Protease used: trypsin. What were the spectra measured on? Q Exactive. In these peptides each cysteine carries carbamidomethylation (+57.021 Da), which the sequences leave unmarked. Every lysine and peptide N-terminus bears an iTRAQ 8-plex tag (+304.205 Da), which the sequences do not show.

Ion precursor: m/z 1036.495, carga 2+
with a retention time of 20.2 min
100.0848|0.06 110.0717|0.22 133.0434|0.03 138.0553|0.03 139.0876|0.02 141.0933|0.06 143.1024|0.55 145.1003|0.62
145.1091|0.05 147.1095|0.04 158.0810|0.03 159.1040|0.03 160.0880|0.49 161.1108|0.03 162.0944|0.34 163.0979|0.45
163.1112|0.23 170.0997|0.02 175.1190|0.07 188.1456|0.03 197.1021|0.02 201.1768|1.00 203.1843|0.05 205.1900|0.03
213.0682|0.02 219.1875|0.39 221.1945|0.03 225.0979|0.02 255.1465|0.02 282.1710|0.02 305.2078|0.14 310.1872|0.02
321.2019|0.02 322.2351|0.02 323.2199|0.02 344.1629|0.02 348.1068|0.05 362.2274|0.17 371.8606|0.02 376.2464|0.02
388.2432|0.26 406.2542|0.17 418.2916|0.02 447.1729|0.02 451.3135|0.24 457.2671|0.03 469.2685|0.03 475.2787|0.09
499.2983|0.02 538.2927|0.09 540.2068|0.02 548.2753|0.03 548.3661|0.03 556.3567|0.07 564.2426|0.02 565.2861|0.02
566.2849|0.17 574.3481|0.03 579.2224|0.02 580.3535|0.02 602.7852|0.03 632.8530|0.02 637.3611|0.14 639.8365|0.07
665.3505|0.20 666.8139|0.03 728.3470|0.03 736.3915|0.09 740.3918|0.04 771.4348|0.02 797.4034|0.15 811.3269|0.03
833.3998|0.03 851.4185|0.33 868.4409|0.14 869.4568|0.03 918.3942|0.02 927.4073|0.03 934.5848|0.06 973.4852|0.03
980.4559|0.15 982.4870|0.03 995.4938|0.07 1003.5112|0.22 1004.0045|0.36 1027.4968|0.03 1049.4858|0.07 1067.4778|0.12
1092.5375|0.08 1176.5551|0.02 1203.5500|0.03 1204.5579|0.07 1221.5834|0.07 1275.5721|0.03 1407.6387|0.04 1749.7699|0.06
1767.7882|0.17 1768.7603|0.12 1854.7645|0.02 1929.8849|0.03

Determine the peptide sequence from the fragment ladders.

The neutral mass calculated from the precursor m/z 1036.495 and charge 2+ is 2070.975 Da.

The y series is read from the C-terminus and starts from water plus a proton (19.018):
y1 451.3135: +432.2957 = K(+304.21)
y2 580.3535: +129.0400 = E
y3 740.3918: +160.0383 = C(+57.02)
y4 797.4034: +57.0116 = G
y5 868.4409: +71.0375 = A
y7 1092.5375: +224.0966 = a gap that may be H + S (this step gives no order)
y8 1221.5834: +129.0459 = E
y10 1407.6387: +186.0553 = a gap that may be A + D, or E + G (this step gives no order)
Going from the last y ion to the whole peptide (MH+): 664.34 = unidentified residues

Here is the b series, read from the N-terminus and starting from a proton (1.007):
b1 406.2542: +405.2469 = T with the terminal +304.21
b2 566.2849: +160.0307 = C(+57.02)
b3 665.3505: +99.0656 = V
b4 736.3915: +71.0410 = A
b5 851.4185: +115.0270 = D
b6 980.4559: +129.0374 = E
b7 1067.4778: +87.0219 = S
b9 1275.5721: +208.0943 = a gap that may be A + H (this step gives no order)

Between the cleavages of b 1067.4778 and y 868.4409, by the precursor mass: 137.07 = H

The spectrum is assigned to TCVADESHAGCEK, calculated mass 2070.992 Da.

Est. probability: 0.99
Interpreted peaks: 451.31 = y(1), 580.35 = y(2), 740.39 = y(3), 797.40 = y(4), 868.44 = y(5), 1092.54 = y(7), 1221.58 = y(8), 1407.64 = y(10), 406.25 = b(1), 566.28 = b(2), 665.35 = b(3), 736.39 = b(4), 851.42 = b(5), 980.46 = b(6), 1067.48 = b(7), 1204.56 = b(8), 602.79 = b(8)^2, 1275.57 = b(9), 666.81 = b(10)^2, 811.33 = b(12)^2, 1203.55 = y(8)-H2O, 548.28 = b(2)-H2O, 833.40 = b(5)-H2O, 1049.49 = b(7)-H2O, 538.29 = a(2), 637.36 = a(3), 1176.56 = a(8), 1027.50 = precursor-H2O^2, 110.07 = imm H, 133.04 = imm C(cam), 305.21 = whole tag